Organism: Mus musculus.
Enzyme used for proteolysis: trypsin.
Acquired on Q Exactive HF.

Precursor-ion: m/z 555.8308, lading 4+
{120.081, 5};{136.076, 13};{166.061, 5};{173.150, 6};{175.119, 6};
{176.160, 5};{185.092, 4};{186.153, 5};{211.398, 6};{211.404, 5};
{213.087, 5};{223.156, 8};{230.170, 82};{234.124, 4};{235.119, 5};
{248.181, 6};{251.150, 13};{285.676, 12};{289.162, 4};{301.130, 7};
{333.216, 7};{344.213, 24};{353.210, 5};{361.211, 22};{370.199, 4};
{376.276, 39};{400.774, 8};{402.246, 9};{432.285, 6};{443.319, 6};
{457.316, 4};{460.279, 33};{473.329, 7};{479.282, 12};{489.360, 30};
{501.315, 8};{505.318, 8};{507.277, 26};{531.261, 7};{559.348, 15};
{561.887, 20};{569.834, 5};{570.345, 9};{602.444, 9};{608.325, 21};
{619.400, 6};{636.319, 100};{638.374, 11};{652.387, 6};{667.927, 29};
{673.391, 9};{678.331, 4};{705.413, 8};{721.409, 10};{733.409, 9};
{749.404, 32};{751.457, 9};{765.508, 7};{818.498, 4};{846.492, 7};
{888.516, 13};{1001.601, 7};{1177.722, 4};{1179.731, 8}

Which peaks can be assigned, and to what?
y1 (376.276) | y2 (489.360) | y3 (602.444) | y4 (765.508) | y5 2+ (561.887) | y6 2+ (619.400) | y7 2+ (667.927) | b1 (344.213) | b2 (507.277) | b3 (636.319) | b4 (749.404) | a2 (479.282) | a3 (608.325) | a4 (721.409) | int. PD-CO (185.092) | int. PD (213.087) | int. LH-CO (223.156) | int. HP (235.119) | int. LH (251.150) | int. PDK[TMT6plex] (570.345) | int. PDK[TMT6plex]Y (733.409) | int. PDK[TMT6plex]YI (846.492) | imm. Y (136.076) | whole tag (230.170)

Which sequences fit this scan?
- [TMT6plex]-NYELHPDK[TMT6plex]YILK[TMT6plex] - 0.99
Probably mixed in: [TMT6plex]-MVVNEGADGGQSVYHIHLHVLGGR (5+, m/z 555.69): y1 (175.119) | y3 (289.162) | y4 (402.246) | b2 (460.279) | y5 (501.315) | b3 (559.348) | y6 (638.374) | b4 (673.391) | y7 (751.457) | y8 (888.516) | y9 (1001.601)